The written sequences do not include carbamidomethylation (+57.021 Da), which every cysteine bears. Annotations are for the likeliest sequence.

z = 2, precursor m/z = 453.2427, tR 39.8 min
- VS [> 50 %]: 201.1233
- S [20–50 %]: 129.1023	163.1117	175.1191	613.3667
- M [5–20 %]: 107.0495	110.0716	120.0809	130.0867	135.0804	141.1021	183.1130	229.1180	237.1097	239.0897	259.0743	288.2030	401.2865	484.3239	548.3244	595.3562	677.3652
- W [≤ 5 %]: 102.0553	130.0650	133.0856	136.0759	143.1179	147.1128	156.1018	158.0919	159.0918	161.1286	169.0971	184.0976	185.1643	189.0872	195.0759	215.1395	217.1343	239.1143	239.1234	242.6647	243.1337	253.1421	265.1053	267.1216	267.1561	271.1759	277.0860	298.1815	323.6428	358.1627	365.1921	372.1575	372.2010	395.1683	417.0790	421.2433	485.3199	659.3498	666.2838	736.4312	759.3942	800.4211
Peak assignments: a2 (201.1233), y5-CH4SO (613.3667), y1 (175.1191), y5 (677.3652), y4-CH4SO (484.3239), b2 (229.1180), y3 (401.2865), y4 (548.3244), y2 (288.2030), int(EM[+15.9949]-H2O) (259.0743), imm. E (102.0553), y5-H2O (659.3498), y2-NH3 (271.1759), int(LE-CO) (215.1395), b3 (358.1627), precursor-CH4SO(2+) (421.2433), int(LE) (243.1337), int(EM[+15.9949]) (277.0860), y1-NH3 (158.0919)
Peptide call: DLEM[+15.9949]LLR
Est. probability: 99%
Other possibilities: none
PTMs: oxidation on M4
Elemental formula: C38H68N10O13S
Calculated monoisotopic mass: 904.4688 Da
Error: +2.3 ppm
Matched intensity: 53%
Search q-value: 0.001
Neutral mass: 904.471 Da
Residues the ladder does not order: D1-L2

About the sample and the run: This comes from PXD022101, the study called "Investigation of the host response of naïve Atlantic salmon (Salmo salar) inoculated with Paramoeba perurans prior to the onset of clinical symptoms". This one is from Salmo salar. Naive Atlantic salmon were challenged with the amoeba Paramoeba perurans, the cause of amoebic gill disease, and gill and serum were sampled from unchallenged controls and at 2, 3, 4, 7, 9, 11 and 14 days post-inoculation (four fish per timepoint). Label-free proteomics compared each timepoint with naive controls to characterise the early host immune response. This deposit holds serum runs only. Sample conditions: material: blood serum. Cleaved with trypsin. Peptides were fragmented with HCD and the spectra were recorded on Q Exactive.